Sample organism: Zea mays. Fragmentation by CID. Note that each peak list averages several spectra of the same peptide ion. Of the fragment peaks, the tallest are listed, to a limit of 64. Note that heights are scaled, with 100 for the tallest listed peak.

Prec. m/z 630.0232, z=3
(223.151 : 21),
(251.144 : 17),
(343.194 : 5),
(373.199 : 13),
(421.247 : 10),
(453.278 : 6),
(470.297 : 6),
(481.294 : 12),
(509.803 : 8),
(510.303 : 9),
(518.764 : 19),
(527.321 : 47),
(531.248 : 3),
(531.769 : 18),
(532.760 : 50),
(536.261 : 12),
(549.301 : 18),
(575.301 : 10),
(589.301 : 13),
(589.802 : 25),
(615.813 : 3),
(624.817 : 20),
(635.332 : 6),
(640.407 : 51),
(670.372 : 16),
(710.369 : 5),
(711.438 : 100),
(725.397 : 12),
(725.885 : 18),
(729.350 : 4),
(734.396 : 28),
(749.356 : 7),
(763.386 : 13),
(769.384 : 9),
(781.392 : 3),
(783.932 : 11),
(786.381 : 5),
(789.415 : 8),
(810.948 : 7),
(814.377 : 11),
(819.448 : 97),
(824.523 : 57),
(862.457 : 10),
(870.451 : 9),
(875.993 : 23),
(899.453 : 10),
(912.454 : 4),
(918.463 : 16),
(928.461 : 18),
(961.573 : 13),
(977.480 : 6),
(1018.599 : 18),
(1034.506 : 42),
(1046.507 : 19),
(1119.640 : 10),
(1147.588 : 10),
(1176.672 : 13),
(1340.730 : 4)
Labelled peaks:
y7 711.438
y16++ 819.448
y8 824.523
y6 640.407
b10++ 532.760
y5 527.321
y14++ 734.396
y17++ 875.993
a2 223.151
b12++ 624.817
b10-H2O 1046.507
y14-NH3++ 725.885
y10 1018.599
b5 549.301
b2 251.144
y13++ 670.372
y12 1176.672
y9 961.573
b11++ 589.301
y14-H2O++ 725.397
y9++ 481.294
y15++ 783.932
b4 421.247
y11 1119.640
y5-NH3 510.303
b8 870.451
b7 769.384
y10++ 509.803
y16-NH3++ 810.948
y4 470.297
y4-NH3 453.278
b12-H2O++ 615.813
Candidates:
* HIAVQYGTGHLALGPVVR - 0.99
Modified residues: none; Elemental formula: C86H138N26O22; Monoisotopic mass: 1887.0479 Da; Bond coverage: 14 of 17